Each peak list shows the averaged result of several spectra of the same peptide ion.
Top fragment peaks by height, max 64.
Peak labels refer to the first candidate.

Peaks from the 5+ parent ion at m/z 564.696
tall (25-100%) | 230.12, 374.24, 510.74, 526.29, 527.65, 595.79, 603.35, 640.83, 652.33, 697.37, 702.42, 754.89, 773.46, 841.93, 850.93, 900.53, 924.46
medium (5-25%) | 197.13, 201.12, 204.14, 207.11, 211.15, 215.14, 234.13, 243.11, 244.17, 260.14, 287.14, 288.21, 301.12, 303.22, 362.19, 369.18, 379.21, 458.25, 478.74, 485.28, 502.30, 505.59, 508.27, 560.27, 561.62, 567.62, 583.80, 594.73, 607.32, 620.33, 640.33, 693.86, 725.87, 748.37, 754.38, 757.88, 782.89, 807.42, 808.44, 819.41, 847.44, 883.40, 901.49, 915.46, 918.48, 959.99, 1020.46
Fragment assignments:
* 204.14 = y2 +GK
* 374.24 = y4 +GL
* 502.30 = y5 +Q
* 603.35 = y6 +T
* 702.42 = y7 +V
* 773.46 = y8 +A
* 260.14 = b2 +MK
* 757.88 = b12 2+
* 505.59 = b12 3+
* 807.42 = b13 2+ +V
* 850.93 = b14 2+ +S
* 567.62 = b14 3+
* 924.46 = b15 2+ +F
* 959.99 = b16 2+ +A
* 640.33 = b16 3+
* 485.28 = y5-NH3
* 841.93 = b14-H2O 2+
* 915.46 = b15-H2O 2+
* 287.14 = internal-TQG
Assignment: MKLYNLKDHNEQVSFAQAVTQGLGK
Match confidence: very strong, 99%
Intensity explained: 34%
Protein: Threonine synthase (thrC, P00934)
Organism: Escherichia coli
Residues the ladder does not order: M1-K2, L3-Q12, G22-L23, G24-K25

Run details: The sample was taken from Escherichia coli. Fragmented by HCD.